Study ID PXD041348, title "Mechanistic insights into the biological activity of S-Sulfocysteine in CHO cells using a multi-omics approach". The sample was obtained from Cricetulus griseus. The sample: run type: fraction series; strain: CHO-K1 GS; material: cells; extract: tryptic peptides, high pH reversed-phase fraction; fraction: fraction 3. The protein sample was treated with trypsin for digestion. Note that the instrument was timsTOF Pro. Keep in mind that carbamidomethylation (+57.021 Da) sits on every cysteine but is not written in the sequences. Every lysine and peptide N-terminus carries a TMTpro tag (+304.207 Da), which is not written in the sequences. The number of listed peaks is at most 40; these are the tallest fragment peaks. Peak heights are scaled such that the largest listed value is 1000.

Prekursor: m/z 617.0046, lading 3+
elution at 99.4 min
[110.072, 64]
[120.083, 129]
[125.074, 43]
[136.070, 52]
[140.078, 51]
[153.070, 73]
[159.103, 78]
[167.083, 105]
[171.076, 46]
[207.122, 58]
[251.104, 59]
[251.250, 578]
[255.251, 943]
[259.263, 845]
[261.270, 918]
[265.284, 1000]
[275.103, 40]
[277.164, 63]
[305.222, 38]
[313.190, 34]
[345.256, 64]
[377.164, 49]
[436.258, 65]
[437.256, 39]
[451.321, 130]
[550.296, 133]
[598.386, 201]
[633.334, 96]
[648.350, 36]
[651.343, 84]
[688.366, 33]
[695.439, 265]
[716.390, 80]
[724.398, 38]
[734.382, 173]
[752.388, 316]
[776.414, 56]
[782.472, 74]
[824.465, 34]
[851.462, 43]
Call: MNTTVSESPFK [99%]
Modifications: only the fixed ones
Elemental formula: C69[13C]14H135N15[15N]4O25S
Calculated mass: 1847.9948 Da
Cleavages seen: 9 of 10
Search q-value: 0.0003
Species: Cricetulus griseus
Neutral mass: 1847.992 Da
Cleavage: one end was not made by the enzyme
Assigned peaks: 120.083 immonium F | 436.258 b1 | 451.321 y1 | 550.296 b2 | 598.386 y2 | 633.334 b3-H2O | 651.343 b3 | 695.439 y3 | 724.398 a4 | 734.382 b4-H2O | 752.388 b4 | 782.472 y4 | 851.462 b5